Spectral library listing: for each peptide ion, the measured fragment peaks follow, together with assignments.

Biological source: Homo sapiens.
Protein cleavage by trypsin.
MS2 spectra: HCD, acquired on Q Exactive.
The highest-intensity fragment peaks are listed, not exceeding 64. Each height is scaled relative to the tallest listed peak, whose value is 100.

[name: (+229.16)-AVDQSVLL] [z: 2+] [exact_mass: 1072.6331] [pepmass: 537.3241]
Mass,INTENSITY,Ion
101.071,2.1,imm(Q)
120.081,2.1,
132.102,4.9,y1
147.076,2.8,
149.045,3.3,
153.066,2.2,
159.113,1.8,
167.056,5.4,
168.055,1.6,
175.119,1.8,
178.184,3.6,
178.191,11.5,
181.061,3.6,
185.165,2.4,
198.087,3.7,
199.181,2.6,
230.170,10.4,tag ion
233.103,2.1,
245.186,24.6,y2
258.156,1.6,
261.098,4.6,
262.151,3.6,
262.211,1.8,
273.212,2.8,a1
278.077,1.6,
281.051,2.0,
296.088,2.5,
299.062,13.6,
301.208,11.7,b1
313.115,2.2,
322.184,2.1,
325.179,2.5,
339.177,6.4,
344.977,3.4,
345.977,4.2,
347.690,5.0,
348.182,4.2,
356.696,22.8,
372.281,3.9,a2
376.276,2.3,
377.239,1.5,
400.276,23.6,b2
416.038,4.1,
443.318,1.7,
463.763,5.2,
477.324,1.5,
515.304,56.2,b3
532.330,10.5,
615.367,5.7,a4
643.362,48.6,b4
686.405,3.3,
700.384,3.5,
700.499,2.3,
702.399,23.1,a5
712.384,88.7,b5-H2O
727.371,1.8,
730.395,100.0,b5
783.457,4.2,
799.454,1.5,
801.468,19.9,a6
810.406,2.1,
811.453,10.9,b6-H2O
829.463,23.0,b6
942.546,1.9,b7
Assignment confidence: firm

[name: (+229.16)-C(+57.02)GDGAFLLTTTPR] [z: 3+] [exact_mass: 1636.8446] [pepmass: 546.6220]
Mass,INTENSITY,Ion
110.071,13.8,
115.087,3.0,
120.081,59.2,imm(F)
136.076,7.3,
175.119,13.8,y1
178.186,57.5,
178.193,16.0,
183.113,2.5,
199.181,4.6,
212.140,2.5,
230.170,14.7,tag ion
233.165,5.3,
248.181,3.8,
255.146,21.1,y2-NH3
272.172,11.8,y2
312.167,3.0,
329.239,2.6,
351.604,2.6,
351.732,2.4,
356.194,4.3,y3-NH3
361.259,2.3,
373.220,4.0,y3
376.276,7.9,
390.201,4.6,b1
399.223,2.3,
400.276,2.4,
405.274,2.3,
430.241,2.2,
433.270,5.0,
447.241,2.4,
447.745,4.7,
474.268,22.1,y4
485.576,2.2,
489.363,2.7,
513.279,3.7,
514.832,3.3,
518.359,2.5,
523.262,2.3,
531.289,7.7,
539.296,2.5,
562.251,20.3,b3
575.316,61.0,y5
585.300,3.4,
619.273,34.9,b4
627.373,2.9,
630.132,2.3,
644.372,6.8,
652.378,2.4,
662.315,32.6,a5
670.389,6.0,y6-H2O
688.400,46.3,y6
689.307,2.8,
690.310,100.0,b5
696.411,2.2,
739.450,2.5,
756.420,6.4,
783.473,4.3,y7-H2O
801.483,12.1,y7
809.384,24.5,a6
837.378,73.2,b6
922.468,3.3,a7
938.583,2.6,
950.463,18.5,b7
1607.569,2.3,
Assignment confidence: firm

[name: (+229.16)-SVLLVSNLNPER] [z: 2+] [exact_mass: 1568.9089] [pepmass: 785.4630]
Mass,INTENSITY,Ion
136.076,9.6,
158.092,7.7,y1-NH3
175.119,47.7,y1
176.160,6.0,
178.189,30.2,
181.097,5.3,
186.153,9.6,
188.160,11.8,
199.108,5.8,
227.103,6.3,
230.170,99.8,tag ion
247.197,5.1,
271.177,7.3,
273.213,8.6,
278.150,9.1,
288.203,100.0,
296.161,9.2,
299.192,11.6,
317.203,21.8,b1
358.266,23.3,
367.234,6.8,
376.276,5.6,
384.188,24.2,y3-NH3
388.276,12.4,a2
395.230,12.0,
398.261,7.7,b2-H2O
401.215,9.4,y3
401.272,11.5,
403.230,14.4,
415.287,8.4,
416.272,26.2,b2
498.231,9.1,y4-NH3
529.356,33.9,b3
557.362,5.6,
576.336,5.4,
642.441,36.7,b4
651.350,7.4,
673.316,9.3,
731.358,22.2,
731.874,26.0,
732.390,17.7,
741.509,17.7,b5
828.540,7.8,b6
829.418,11.7,y7
901.428,14.4,
924.572,5.8,b7-H2O
928.487,15.1,y8
942.585,10.9,b7
948.556,6.5,
1041.571,17.1,y9
1048.461,7.8,
1055.669,5.7,b8
1060.515,5.5,
1076.616,6.8,
1154.655,16.8,y10
1169.712,6.1,b9
1175.544,15.5,
1233.576,20.0,
1253.722,10.3,y11
1340.755,11.9,
1411.791,16.7,
1412.790,21.2,
1414.803,14.5,
1415.800,14.7,
Assignment confidence: firm

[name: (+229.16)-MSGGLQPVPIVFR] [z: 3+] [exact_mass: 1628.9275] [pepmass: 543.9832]
Mass,INTENSITY,Ion
101.071,7.7,imm(Q)
120.081,6.9,imm(F)
136.076,4.0,
157.154,2.1,
158.092,2.2,y1-NH3
169.134,20.5,int PV-CO
175.119,12.5,y1
178.176,2.4,
178.183,8.9,
178.190,86.6,
183.149,15.7,int PI-CO
186.668,2.1,
190.701,2.3,
197.129,3.3,int PV
201.603,2.3,
211.144,16.5,int PI
228.759,2.7,
230.170,14.5,tag ion
243.113,11.0,
262.155,3.2,
305.161,4.9,y2-NH3
310.213,12.5,int VPI
322.189,4.8,y2
333.216,3.9,a1
336.024,2.5,
338.188,4.1,
343.254,3.1,
361.211,6.7,b1
376.276,3.7,
383.548,2.6,
404.229,5.1,y3-NH3
412.277,3.0,
414.838,2.6,
421.256,11.4,y3
448.242,3.4,b2
456.338,2.8,
456.569,2.8,
457.282,4.6,int PIVF
466.908,2.6,
487.291,3.5,
500.321,3.6,
505.266,7.9,b3
534.292,6.2,a4
534.341,7.2,y4
562.287,100.0,b4
614.367,8.8,y5-NH3
631.354,3.6,
631.393,66.5,y5
645.323,3.7,
647.376,26.7,a5
671.303,2.6,
673.380,4.5,
675.371,33.1,b5
689.097,3.0,
692.397,8.8,
775.435,6.8,a6
803.430,33.5,b6
827.457,3.7,
827.515,51.0,y7
859.423,5.0,
860.419,10.5,
973.499,3.8,
1255.438,3.0,
1352.429,2.9,
Assignment confidence: firm